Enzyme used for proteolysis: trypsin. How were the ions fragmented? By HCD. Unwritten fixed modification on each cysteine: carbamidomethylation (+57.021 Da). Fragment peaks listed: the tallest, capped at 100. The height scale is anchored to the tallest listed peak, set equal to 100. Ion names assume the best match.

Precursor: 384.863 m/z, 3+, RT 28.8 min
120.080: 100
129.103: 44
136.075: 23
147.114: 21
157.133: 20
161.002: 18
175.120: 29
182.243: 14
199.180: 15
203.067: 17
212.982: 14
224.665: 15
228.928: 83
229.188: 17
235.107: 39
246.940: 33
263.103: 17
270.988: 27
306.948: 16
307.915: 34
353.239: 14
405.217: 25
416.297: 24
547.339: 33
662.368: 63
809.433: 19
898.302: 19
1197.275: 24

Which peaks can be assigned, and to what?
120.08 imm(F), 662.37 y5, 547.34 y4, 175.12 y1, 405.22 y6(2+), 416.30 y3, 809.43 y6

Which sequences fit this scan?
LDDFDMLKR
Reliability: secure, 99%